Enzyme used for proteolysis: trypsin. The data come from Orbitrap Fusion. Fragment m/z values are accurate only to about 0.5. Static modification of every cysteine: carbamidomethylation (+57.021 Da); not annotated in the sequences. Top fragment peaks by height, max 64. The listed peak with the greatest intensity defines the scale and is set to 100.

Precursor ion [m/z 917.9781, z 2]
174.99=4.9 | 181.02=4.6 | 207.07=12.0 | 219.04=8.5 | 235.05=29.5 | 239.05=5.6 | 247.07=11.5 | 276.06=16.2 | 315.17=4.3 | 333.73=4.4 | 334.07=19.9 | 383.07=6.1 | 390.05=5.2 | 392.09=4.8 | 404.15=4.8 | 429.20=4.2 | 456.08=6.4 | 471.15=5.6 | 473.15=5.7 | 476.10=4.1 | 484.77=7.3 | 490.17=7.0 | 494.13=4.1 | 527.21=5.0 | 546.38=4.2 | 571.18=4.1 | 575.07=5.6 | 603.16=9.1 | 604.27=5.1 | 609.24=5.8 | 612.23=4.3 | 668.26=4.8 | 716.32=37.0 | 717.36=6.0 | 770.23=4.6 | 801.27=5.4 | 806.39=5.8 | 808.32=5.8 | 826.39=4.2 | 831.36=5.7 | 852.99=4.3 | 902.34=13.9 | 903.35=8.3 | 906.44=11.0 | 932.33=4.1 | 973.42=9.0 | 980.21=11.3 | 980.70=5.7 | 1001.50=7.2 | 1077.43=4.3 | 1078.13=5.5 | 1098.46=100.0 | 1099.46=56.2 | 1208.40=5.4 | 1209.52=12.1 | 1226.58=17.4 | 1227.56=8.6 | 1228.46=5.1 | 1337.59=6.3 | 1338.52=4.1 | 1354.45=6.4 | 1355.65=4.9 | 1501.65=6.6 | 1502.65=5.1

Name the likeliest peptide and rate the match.
SFVFQQPVADLLWER [very strong]

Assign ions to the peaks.
y1 at 174.99; a2 at 207.07; b2 at 235.05; b3 at 334.07; y3-NH3 at 473.15; y3 at 490.17; y4 at 603.16; b5 at 609.24; y5 at 716.32; y5 isotope at 717.36; a7 at 806.39; y6 at 831.36; y7 at 902.34; y7 isotope at 903.35; y8 at 1001.50; y9 at 1098.46; y9 isotope at 1099.46; y10-NH3 at 1209.52; y10 at 1226.58; y10 isotope at 1227.56; y11-NH3 at 1337.59; y11-NH3 isotope at 1338.52; y12 at 1501.65; y12 isotope at 1502.65

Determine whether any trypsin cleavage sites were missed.
No.